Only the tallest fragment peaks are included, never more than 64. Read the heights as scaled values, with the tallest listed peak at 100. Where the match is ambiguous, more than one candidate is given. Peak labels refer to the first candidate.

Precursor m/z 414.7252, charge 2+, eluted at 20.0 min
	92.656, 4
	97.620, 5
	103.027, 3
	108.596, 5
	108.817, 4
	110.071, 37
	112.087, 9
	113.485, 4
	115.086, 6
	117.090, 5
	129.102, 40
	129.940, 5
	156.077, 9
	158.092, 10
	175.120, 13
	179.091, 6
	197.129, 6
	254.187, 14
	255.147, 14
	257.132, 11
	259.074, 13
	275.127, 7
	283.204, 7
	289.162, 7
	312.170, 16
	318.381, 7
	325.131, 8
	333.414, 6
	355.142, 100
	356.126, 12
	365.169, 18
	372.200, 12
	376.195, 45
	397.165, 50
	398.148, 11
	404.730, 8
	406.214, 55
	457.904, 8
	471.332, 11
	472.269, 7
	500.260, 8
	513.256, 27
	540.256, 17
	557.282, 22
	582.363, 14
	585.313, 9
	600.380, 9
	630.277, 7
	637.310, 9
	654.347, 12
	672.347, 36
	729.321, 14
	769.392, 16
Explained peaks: 175.120 -> y1 +R; 585.313 -> y5; 672.347 -> y6 +S; 372.200 -> b3 +RSQ; 500.260 -> b4 +Q; 557.282 -> b5 +G; 158.092 -> y1-17; 255.147 -> y2-17; 312.170 -> y3-17; 540.256 -> b5-17; 637.310 -> b6-17; 406.214 -> p-17^2; 112.087 -> Imm-R-17
Candidates, best first:
  RSQQGPR [98%]
Chemical formula: C32H57N15O11
Precursor mass error: -0.4 ppm
Bond coverage: 6 of 6
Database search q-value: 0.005

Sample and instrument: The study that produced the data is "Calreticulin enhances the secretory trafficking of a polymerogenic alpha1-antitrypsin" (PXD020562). The sample is from Homo sapiens. Recorded for this sample: strain: Huh7.5; material: hepatoma cells; treatment: transfected with eYFP-ATZ; extract: GFP-Trap pull-down of eYFP-ATZ. The sample was digested using trypsin. The fragments were produced by HCD.